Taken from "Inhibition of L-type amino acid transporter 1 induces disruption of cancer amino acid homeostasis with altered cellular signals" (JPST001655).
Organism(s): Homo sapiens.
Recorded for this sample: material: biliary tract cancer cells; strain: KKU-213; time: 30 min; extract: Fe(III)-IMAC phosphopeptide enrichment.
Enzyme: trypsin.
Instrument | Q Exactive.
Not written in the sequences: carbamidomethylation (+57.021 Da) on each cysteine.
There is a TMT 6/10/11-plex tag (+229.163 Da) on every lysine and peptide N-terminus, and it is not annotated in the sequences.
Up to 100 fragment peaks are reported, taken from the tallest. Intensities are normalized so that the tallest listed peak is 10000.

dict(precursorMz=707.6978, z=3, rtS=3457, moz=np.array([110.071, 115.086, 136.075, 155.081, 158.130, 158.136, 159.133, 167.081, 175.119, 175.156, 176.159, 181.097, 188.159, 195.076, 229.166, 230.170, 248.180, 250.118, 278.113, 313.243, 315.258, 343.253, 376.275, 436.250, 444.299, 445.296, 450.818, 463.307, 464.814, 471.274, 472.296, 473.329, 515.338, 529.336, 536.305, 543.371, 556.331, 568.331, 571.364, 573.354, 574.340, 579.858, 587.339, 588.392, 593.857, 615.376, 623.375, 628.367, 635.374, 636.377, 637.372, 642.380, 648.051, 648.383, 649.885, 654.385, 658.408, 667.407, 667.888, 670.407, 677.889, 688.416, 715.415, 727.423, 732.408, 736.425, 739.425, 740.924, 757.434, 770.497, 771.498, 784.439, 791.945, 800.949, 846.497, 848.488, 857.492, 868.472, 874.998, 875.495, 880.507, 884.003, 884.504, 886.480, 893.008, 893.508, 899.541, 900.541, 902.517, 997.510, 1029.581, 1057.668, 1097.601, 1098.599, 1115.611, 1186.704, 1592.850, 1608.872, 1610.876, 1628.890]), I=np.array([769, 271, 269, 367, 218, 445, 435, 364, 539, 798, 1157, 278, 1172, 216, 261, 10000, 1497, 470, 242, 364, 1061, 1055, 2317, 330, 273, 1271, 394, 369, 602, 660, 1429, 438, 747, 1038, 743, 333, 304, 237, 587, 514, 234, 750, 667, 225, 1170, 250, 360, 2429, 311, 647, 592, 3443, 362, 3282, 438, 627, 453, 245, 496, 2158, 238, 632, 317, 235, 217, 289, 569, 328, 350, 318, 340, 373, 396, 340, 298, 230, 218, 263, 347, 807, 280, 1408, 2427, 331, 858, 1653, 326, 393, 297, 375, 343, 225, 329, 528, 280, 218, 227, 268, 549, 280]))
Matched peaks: 376.275 [y(1)], 343.253 [b(1)], 472.296 [b(2)], 571.364 [b(3)], 464.814 [b(4)^2], 1057.668 [b(5)], 529.336 [b(5)^2], 1186.704 [b(6)], 593.857 [b(6)^2], 445.296 [y(2)-98], 573.354 [y(3)-98], 670.407 [y(4)-98], 628.367 [b(7)-98^2], 740.924 [b(9)-98^2], 315.258 [a(1)], 444.299 [a(2)], 543.371 [a(3)], 715.415 [int(EVKE)], 230.170 [tag ion]
Putative peptide: IEVKEES(ph)PQS(ph)K
Probability: 99%
Next best: none in contention
Calculated monoisotopic mass: 2120.0776 Da
Explained intensity: 38%
Bonds covered: 7 of 10
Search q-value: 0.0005